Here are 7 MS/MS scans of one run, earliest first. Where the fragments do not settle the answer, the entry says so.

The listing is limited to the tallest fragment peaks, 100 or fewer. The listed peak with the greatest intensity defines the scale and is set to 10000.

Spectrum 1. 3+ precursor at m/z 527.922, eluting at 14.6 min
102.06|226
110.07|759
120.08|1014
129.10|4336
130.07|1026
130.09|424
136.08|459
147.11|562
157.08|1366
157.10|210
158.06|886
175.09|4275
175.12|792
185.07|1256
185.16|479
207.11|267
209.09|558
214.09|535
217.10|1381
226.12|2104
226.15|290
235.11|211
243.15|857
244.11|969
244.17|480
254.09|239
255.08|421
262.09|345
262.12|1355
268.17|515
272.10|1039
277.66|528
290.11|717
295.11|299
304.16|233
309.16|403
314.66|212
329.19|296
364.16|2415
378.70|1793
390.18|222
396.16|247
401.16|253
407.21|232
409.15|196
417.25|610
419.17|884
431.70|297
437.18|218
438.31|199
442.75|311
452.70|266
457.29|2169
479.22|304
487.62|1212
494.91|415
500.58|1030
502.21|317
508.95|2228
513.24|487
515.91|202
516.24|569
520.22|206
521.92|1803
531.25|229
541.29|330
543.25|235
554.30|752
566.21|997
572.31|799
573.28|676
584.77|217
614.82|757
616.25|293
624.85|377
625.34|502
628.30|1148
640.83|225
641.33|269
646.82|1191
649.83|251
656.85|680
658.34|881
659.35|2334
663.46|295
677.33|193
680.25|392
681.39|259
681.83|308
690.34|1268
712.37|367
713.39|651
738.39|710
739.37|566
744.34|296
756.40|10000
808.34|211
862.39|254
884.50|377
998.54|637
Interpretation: W(ox)SFM(ox)NKPSDGRPK (90%)
Modified residues: oxidation on W1 and oxidation on M4 | Share of listed intensity explained: 62% | Observed mass: 1580.744 Da | Stretches of unproven order: G10-R11
Peak labels:
147.11  y(1) +K
244.17  y(2) +P
457.29  y(4) +GR
572.31  y(5) +D
659.35  y(6) +S
756.40  y(7) +P
378.70  y(7)^2
884.50  y(8) +K
442.75  y(8)^2
998.54  y(9) +N
573.28  y(10)^2 +M(ox)
646.82  y(11)^2 +F
690.34  y(12)^2 +S
290.11  b(2) +W(ox)S
437.18  b(3) +F
129.10  y(1)-H2O
130.09  y(1)-NH3
226.15  y(2)-H2O
554.30  y(5)-H2O
277.66  y(5)-H2O^2
641.33  y(6)-H2O
738.39  y(7)-H2O
739.37  y(7)-NH3
541.29  y(10)-CH4SO^2
614.82  y(11)-CH4SO^2
658.34  y(12)-CH4SO^2
681.83  y(12)-NH3^2
272.10  b(2)-H2O
419.17  b(3)-H2O
520.22  b(4)-CH4SO
566.21  b(4)-H2O
680.25  b(5)-H2O
808.34  b(6)-H2O
175.09  a(1)
262.12  a(2)
521.92  parent-H2O^3
207.11  SF-CO internal
217.10  SF-H2O internal
235.11  SF internal
243.15  NK internal
262.09  M(ox)N internal
295.11  FM(ox) internal
390.18  M(ox)NK internal
409.15  FM(ox)N internal
513.24  PSDGR internal
120.08  imm. F

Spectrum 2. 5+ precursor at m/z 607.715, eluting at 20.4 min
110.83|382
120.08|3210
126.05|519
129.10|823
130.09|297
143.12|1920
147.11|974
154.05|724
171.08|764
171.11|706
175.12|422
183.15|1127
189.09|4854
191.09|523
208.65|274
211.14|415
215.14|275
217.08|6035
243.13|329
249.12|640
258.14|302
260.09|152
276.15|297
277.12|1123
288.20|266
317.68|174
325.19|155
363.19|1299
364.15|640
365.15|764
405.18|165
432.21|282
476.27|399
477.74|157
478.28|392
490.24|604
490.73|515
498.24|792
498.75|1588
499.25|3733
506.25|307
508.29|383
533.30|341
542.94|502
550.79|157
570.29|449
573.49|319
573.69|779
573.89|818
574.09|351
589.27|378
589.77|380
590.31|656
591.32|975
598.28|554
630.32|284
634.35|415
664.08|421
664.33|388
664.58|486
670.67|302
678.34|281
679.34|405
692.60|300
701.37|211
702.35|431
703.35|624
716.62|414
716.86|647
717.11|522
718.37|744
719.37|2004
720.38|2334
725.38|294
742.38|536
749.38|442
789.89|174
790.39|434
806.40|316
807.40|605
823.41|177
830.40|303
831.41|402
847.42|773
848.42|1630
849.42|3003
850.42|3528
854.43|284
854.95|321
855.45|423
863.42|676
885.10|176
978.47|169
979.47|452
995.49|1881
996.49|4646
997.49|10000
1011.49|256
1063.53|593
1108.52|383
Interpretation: AVPLNASKQDGPM(ox)PKPHSVSLNDTETRK via the M+1 peak (80%)
Observed mass: 3033.539 Da (M+1 peak)
Peak labels:
147.11  y(1) +K
533.30  y(4) +ETR
634.35  y(5) +T
317.68  y(5)^2
749.38  y(6) +D
863.42  y(7) +N
432.21  y(7)^2
1063.53  y(9) +SL
742.38  y(13)^2
854.95  y(15)^2 +PK
670.67  y(18)^3 +GPM(ox)
823.41  y(22)^3
885.10  y(24)^3 +NA
573.49  y(26)^5 +PL
171.11  b(2) +AV
129.10  y(1)-H2O
130.09  y(1)-NH3
143.12  a(2)
573.69  y(26)^5 M+1
573.89  y(26)^5 M+2
574.09  y(26)^5 M+3
855.45  y(15)^2 M+1

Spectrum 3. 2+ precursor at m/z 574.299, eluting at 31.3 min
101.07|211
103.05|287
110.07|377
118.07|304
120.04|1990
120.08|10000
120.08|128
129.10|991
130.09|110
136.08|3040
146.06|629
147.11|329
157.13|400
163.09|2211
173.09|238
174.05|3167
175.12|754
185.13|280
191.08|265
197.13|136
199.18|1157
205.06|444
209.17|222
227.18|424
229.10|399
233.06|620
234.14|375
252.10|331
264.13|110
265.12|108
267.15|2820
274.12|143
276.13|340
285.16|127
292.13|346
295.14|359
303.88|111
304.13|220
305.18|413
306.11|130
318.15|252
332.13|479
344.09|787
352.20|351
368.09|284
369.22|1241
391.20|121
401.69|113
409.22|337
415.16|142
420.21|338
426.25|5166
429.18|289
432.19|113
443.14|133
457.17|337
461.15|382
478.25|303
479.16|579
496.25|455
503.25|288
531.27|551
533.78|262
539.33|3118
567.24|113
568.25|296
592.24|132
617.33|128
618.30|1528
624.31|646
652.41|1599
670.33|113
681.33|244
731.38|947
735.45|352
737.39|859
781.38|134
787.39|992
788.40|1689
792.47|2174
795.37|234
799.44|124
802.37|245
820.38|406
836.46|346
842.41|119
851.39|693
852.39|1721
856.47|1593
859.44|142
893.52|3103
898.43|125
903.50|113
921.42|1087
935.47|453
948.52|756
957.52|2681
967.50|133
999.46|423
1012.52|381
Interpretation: LITW(ox)SPVC(cam)R (40%)
Observed mass: 1146.583 Da
Peak labels:
175.12  y(1) +R
531.27  y(4) +PVC(cam)
618.30  y(5) +S
820.38  y(6) +W(ox)
921.42  y(7) +T
227.18  b(2) +LI
617.33  b(5) +TW(ox)S
802.37  y(6)-H2O
401.69  y(6)-H2O^2
209.17  b(2)-H2O
199.18  a(2)

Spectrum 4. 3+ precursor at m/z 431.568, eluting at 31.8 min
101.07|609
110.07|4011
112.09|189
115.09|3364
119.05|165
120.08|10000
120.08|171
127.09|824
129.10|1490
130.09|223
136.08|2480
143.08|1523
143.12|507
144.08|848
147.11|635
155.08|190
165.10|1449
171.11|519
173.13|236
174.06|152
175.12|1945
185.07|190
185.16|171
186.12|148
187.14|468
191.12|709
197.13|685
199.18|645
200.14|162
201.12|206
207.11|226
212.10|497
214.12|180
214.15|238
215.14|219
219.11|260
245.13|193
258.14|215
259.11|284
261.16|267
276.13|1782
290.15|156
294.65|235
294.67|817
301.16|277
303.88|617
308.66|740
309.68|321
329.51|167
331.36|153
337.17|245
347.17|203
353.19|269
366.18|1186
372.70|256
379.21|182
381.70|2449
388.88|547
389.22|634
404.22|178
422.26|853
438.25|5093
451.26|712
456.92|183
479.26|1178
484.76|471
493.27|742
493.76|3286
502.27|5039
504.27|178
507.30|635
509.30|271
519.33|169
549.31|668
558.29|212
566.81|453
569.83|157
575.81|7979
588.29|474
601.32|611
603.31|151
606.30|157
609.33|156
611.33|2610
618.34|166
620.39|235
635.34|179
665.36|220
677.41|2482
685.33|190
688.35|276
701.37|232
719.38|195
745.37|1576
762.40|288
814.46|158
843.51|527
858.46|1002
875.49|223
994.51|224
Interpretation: AAFQLGSPW(kyn)RR (90%)
Modified residues: oxidation to kynurenine on W9 | Share of listed intensity explained: 62% | Observed mass: 1291.682 Da | Stretches of unproven order: P8-R10
Peak labels:
175.12  y(1) +R
618.34  y(4) +PW(kyn)R
309.68  y(4)^2
353.19  y(5)^2 +S
762.40  y(6) +G
381.70  y(6)^2
875.49  y(7) +L
438.25  y(7)^2
502.27  y(8)^2 +Q
575.81  y(9)^2 +F
611.33  y(10)^2 +A
143.08  b(2) +AA
290.15  b(3) +F
504.27  y(3)-NH3
601.32  y(4)-NH3
301.16  y(4)-NH3^2
688.35  y(5)-NH3
745.37  y(6)-NH3
372.70  y(6)-H2O^2
858.46  y(7)-NH3
493.27  y(8)-H2O^2
493.76  y(8)-NH3^2
115.09  a(2)
143.12  LG-CO internal
171.11  LG internal
191.12  AF-CO internal
219.11  AF internal
258.14  LGS internal
276.13  FQ internal
347.17  AFQ internal
389.22  FQL internal
101.07  imm. Q
112.09  imm. R-NH3
120.08  imm. F

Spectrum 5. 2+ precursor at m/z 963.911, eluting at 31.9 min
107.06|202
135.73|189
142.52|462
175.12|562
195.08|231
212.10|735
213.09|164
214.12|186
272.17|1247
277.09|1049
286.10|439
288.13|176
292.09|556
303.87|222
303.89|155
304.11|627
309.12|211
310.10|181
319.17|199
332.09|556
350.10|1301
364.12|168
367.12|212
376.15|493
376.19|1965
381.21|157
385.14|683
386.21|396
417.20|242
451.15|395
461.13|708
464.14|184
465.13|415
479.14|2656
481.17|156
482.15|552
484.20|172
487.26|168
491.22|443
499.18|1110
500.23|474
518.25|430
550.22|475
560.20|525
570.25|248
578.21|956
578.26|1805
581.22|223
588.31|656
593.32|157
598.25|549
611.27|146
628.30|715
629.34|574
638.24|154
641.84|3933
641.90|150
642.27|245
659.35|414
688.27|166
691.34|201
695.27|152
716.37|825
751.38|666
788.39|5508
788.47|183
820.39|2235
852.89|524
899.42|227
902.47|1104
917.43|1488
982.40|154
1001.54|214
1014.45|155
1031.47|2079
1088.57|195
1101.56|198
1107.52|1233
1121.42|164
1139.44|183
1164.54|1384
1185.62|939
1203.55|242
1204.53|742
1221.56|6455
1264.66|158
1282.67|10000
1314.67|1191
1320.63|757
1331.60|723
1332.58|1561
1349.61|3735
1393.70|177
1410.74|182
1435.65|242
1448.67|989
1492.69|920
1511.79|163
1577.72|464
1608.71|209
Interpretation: DSM(ox)EVQW(kyn)NEPISDGGSR (90%)
Modified residues: oxidation on M3 and oxidation to kynurenine on W7 | Share of listed intensity explained: 48% | Observed mass: 1925.807 Da | Stretches of unproven order: D1-M3, G15-S16
Peak labels:
175.12  y(1) +R
319.17  y(3) +GS
376.19  y(4) +G
491.22  y(5) +D
578.26  y(6) +S
691.34  y(7) +I
788.39  y(8) +P
917.43  y(9) +E
1031.47  y(10) +N
1221.56  y(11) +W(kyn)
1349.61  y(12) +Q
1448.67  y(13) +V
1577.72  y(14) +E
350.10  b(3) +DSM(ox)
479.14  b(4) +E
578.21  b(5) +V
1139.44  b(9)
899.42  y(9)-H2O
1014.45  y(10)-NH3
1203.55  y(11)-H2O
1204.53  y(11)-NH3
1331.60  y(12)-H2O
1332.58  y(12)-NH3
286.10  b(3)-CH4SO
332.09  b(3)-H2O
461.13  b(4)-H2O
560.20  b(5)-H2O
642.27  b(6)-CH4SO
688.27  b(6)-H2O
1121.42  b(9)-H2O
451.15  a(4)
550.22  a(5)
277.09  M(ox)E internal
364.12  SM(ox)E internal
376.15  M(ox)EV internal

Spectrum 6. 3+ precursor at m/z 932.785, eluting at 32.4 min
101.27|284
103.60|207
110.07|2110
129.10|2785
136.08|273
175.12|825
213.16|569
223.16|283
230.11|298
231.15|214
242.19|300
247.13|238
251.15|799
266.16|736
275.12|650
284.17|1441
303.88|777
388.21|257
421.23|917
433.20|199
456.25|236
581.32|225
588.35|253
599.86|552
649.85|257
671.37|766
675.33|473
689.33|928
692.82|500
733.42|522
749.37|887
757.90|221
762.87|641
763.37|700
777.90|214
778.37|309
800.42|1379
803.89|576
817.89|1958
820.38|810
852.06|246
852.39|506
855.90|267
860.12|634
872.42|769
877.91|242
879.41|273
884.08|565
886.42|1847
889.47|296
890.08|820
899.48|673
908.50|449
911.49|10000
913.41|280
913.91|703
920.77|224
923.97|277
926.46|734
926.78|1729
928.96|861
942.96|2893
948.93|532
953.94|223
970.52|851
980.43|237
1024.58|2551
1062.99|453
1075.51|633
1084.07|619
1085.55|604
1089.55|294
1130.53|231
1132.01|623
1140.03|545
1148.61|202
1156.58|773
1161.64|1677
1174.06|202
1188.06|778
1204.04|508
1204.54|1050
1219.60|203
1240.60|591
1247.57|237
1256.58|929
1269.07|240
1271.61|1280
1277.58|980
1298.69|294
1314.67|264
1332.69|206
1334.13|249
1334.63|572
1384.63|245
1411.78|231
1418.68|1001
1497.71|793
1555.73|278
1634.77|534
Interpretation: KLFEENKGMYHFDADAVEHLHHK via the M+1 peak (99%)
Modified residues: none | Share of listed intensity explained: 43% | Observed mass: 2795.333 Da (M+1 peak) | Stretches of unproven order: E4-K7, G8-Y10, H19-L20, H22-K23
Peak labels:
284.17  y(2) +HK
421.23  y(3) +H
671.37  y(5) +HL
800.42  y(6) +E
899.48  y(7) +V
970.52  y(8) +A
1085.55  y(9) +D
1156.58  y(10) +A
1271.61  y(11) +D
1418.68  y(12) +F
1555.73  y(13) +H
778.37  y(13)^2
953.94  y(16)^2 +GMY
1204.04  y(20)^2
1277.58  y(21)^2 +F
852.06  y(21)^3
1334.13  y(22)^2 +L
242.19  b(2) +KL
889.47  b(7)
1240.60  b(10) +GMY
689.33  b(11)^2 +H
762.87  b(12)^2 +F
820.38  b(13)^2 +D
855.90  b(14)^2 +A
913.41  b(15)^2 +D
948.93  b(16)^2 +A
1062.99  b(18)^2 +VE
1188.06  b(20)^2 +HL
1256.58  b(21)^2 +H
129.10  y(1)-H2O
266.16  y(2)-H2O
1130.53  y(19)-H2O^2
1269.07  y(21)-NH3^2
1247.57  b(21)-H2O^2
926.46  parent-H2O^3
926.78  parent-NH3^3
388.21  HLH internal
110.07  imm. H
136.08  imm. Y
763.37  b(12)^2 M+1
852.39  y(21)^3 M+1
913.91  b(15)^2 M+1
1204.54  y(20)^2 M+1
1334.63  y(22)^2 M+1

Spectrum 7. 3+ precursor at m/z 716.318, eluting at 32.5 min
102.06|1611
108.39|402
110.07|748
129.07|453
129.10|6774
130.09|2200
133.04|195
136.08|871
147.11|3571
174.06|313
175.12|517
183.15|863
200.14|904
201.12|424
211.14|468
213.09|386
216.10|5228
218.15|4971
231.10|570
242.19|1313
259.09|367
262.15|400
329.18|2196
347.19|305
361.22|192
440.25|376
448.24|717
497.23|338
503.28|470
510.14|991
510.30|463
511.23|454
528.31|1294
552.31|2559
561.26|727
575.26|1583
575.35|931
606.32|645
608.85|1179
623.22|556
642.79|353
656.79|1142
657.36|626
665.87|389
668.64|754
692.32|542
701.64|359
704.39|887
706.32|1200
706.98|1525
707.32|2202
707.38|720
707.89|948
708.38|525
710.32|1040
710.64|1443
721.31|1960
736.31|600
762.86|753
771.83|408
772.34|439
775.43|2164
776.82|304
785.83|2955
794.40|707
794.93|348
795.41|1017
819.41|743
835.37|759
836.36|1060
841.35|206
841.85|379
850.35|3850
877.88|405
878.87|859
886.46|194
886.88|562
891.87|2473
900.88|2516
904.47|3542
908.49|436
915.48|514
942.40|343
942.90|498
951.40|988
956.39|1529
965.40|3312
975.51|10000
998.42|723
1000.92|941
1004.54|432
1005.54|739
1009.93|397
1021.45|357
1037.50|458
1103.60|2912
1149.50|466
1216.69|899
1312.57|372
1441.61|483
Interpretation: HDC(cam)D(-h2o)LLREQYEEETEAK (45%) / HD(-h2o)C(cam)DLLREQYEEETEAK (45%)
Same sequence; the site is what is uncertain.
Observed mass: 2145.932 Da
Peak labels for the leading candidate:
147.11  y(1) +K
218.15  y(2) +A
347.19  y(3) +E
448.24  y(4) +T
706.32  y(6) +EE
835.37  y(7) +E
998.42  y(8) +Y
762.86  y(12)^2
819.41  y(13)^2 +L
510.14  b(4)
623.22  b(5) +L
736.31  b(6) +L
1021.45  b(8) +RE
511.23  b(8)^2
1149.50  b(9) +Q
575.26  b(9)^2
1312.57  b(10) +Y
656.79  b(10)^2
1441.61  b(11) +E
721.31  b(11)^2
785.83  b(12)^2 +E
850.35  b(13)^2 +E
900.88  b(14)^2 +T
965.40  b(15)^2 +E
1000.92  b(16)^2 +A
129.10  y(1)-H2O
130.09  y(1)-NH3
200.14  y(2)-H2O
201.12  y(2)-NH3
329.18  y(3)-H2O
776.82  b(12)-H2O^2
841.35  b(13)-H2O^2
841.85  b(13)-NH3^2
891.87  b(14)-H2O^2
956.39  b(15)-H2O^2
710.32  parent-H2O^3
710.64  parent-NH3^3
213.09  ET-H2O internal
231.10  ET internal
259.09  EE internal
102.06  imm. E
110.07  imm. H
133.04  imm. C(cam)
136.08  imm. Y

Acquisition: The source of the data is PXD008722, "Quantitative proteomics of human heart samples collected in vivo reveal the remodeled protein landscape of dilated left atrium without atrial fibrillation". Organism of origin: Homo sapiens. The sample: material: right atrium biopsy; clinical group: mitral valve regurgitation; fraction: 6. Cleavage enzyme: trypsin. Acquired on Q Exactive with HCD.